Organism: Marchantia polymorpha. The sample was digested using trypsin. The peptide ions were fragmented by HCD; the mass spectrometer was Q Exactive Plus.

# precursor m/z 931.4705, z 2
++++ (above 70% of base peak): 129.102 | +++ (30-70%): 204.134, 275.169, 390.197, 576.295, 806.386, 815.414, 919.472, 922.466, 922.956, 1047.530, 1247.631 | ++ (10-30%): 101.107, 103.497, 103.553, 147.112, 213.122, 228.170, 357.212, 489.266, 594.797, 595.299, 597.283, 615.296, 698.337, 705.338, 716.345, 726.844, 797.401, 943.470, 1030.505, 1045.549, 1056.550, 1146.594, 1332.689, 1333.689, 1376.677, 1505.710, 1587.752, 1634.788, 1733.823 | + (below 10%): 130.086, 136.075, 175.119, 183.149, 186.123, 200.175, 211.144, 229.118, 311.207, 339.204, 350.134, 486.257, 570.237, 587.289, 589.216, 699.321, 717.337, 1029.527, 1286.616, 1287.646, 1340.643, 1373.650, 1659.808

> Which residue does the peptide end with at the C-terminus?
K = lysine.

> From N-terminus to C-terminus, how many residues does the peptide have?
17 residues in total.

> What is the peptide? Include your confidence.
KVEEETVQLTESVDAGK
Chance of being right: 99%

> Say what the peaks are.
a1+ (101.107); y1-H2O+ (129.102); y1-NH3+ (130.086); y1+ (147.112); y2-H2O+ (186.123); a2+ (200.175); y2+ (204.134); b2-NH3+ (211.144); b2+ (228.170); internal VE (229.118); y3+ (275.169); b3-H2O+ (339.204); b3+ (357.212); y4+ (390.197); b4+ (486.257); y5+ (489.266); y6+ (576.295); b5-H2O+ (597.283); b5+ (615.296); b6-H2O+ (698.337); b6-NH3+ (699.321); y7+ (705.338); b6+ (716.345); b7-H2O+ (797.401); y8+ (806.386); b7+ (815.414); y9+ (919.472); precursor-H2O++ (922.466); precursor-NH3++ (922.956); b8+ (943.470); y10-H2O+ (1029.527); y10-NH3+ (1030.505); y10+ (1047.530); b9+ (1056.550); y11+ (1146.594); y12+ (1247.631); y13+ (1376.677); y14+ (1505.710); b14+ (1587.752); y15+ (1634.788); y16+ (1733.823)

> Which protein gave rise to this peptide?
Uncharacterized protein (AXG93_2018s1470, A0A176WCS6), residues 485 to 501; it is shared, with other genes numbering 1.

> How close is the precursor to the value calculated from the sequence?
Taking 931.4731 as the calculated m/z, the error equals -2.8 ppm.

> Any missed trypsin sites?
Uncut after K1; total 1.

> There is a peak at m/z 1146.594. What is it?
Peak at m/z 1146.594, assigned y11+: the last 11 residues (VQLTESVDAGK), charge 1+.